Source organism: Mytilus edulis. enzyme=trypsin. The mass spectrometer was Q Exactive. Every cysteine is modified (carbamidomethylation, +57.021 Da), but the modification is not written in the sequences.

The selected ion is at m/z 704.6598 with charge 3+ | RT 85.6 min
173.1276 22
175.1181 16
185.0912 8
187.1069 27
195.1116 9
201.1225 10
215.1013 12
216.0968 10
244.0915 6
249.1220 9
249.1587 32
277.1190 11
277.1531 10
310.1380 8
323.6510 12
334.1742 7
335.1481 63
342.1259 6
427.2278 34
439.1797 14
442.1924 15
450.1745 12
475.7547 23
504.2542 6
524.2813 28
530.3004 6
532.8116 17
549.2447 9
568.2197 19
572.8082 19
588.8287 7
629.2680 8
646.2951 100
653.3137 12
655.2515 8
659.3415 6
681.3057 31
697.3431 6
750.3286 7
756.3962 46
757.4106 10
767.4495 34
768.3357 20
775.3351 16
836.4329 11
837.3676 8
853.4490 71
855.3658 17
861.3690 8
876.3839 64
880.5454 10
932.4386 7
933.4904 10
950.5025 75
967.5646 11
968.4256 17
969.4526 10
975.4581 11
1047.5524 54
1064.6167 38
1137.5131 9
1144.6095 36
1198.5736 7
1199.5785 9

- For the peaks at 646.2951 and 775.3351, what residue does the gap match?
  The interval measures 129.0400 and matches glutamate (E), residue mass 129.0426.

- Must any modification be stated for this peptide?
  No modifications to list.

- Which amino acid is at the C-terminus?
  It is arginine (R).

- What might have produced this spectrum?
  YIGFSQPTNEVTEPVDCR
Match confidence: 99%

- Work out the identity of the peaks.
  646.2951 y5
876.3839 y7
335.1481 y2
249.1587 a2
775.3351 y6
175.1181 y1
442.1924 int PTNE
323.6510 y5(2+)
450.1745 y3
975.4581 y8
277.1531 b2
1137.5131 b10
549.2447 y4
629.2680 y5-NH3
334.1742 b3

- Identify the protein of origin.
  Integrin alpha second immunoglobulin-like domain-containing protein (MEDL_62711, A0A8S3UYC4), residues 1255 to 1272.

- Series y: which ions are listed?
  y1, y2, y3, y4, y5, y6, y7 and y8.

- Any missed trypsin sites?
  Zero.

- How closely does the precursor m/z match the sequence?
  -2.6 ppm, based on a calculated m/z of 704.6616.